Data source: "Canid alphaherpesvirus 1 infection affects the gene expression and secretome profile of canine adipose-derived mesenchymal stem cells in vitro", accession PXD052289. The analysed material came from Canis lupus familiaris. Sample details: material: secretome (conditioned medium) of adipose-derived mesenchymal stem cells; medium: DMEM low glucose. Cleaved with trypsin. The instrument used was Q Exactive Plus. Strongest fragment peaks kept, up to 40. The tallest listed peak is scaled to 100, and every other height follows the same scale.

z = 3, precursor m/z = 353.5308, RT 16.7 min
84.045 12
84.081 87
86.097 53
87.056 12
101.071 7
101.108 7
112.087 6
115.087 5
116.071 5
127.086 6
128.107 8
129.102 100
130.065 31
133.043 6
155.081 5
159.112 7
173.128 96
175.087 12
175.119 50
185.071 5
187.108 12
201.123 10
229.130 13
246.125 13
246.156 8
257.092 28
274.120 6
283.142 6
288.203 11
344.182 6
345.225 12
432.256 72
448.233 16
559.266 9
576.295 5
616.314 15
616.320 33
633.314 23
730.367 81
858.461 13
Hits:
#1 SLKPGQC[Carbamidomethyl]LR | 99%
Elemental formula: C44H79N15O13S
Calculated monoisotopic mass: 1057.5702 Da
Precursor error: +0.3 ppm
Measured neutral mass: 1057.571 Da
Specificity: one end was not made by the enzyme
Order not fixed by the main ion series: S1-L2
Peak annotations:
84.045: immonium Q-NH3
84.081: immonium K-NH3
86.097: immonium L/I
101.071: immonium Q
101.108: immonium K
112.087: immonium R-NH3
127.086: internal PG-CO
133.043: immonium C(cam)
155.081: internal PG
173.128: a2
175.119: y1
201.123: b2
246.125: internal C[Carbamidomethyl]L-CO
274.120: internal C[Carbamidomethyl]L
283.142: internal PGQ
288.203: y2
448.233: y3
559.266: y4-NH3
576.295: y4
633.314: y5
730.367: y6
858.461: y7